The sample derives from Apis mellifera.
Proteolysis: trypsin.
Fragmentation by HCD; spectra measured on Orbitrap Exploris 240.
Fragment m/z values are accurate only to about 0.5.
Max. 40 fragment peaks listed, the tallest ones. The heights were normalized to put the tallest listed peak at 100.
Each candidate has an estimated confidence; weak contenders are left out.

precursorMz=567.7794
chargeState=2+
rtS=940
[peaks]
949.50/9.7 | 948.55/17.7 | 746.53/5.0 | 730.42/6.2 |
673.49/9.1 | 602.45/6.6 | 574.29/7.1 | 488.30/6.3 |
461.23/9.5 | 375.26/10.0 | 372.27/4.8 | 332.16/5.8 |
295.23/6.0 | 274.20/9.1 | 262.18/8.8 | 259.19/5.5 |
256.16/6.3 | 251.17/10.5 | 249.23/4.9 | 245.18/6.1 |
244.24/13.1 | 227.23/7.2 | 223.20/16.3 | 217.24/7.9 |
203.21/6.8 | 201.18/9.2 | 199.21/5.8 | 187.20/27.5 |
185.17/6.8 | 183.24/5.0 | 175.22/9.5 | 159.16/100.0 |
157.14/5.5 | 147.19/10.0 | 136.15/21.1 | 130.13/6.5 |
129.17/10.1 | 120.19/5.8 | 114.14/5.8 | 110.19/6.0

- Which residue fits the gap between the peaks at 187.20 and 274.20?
  Between the peaks lies a gap of 87.00, matching serine (S), for which the residue mass is 87.03.

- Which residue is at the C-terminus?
  Lysine, i.e. K.

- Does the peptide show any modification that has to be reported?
  Modifications to report: none.

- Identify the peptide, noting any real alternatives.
  SVSDEELLDK
Match confidence: high
Next best: none

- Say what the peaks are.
  159.16 a(2), 187.20 b(2), 948.55 y(8), 244.24 y(2)-H2O, 129.17 y(1)-H2O, 375.26 y(3), 147.19 y(1), 949.50 y(8) iso1, 274.20 b(3), 262.18 y(2), 256.16 b(3)-H2O, 488.30 y(4), 746.53 y(6)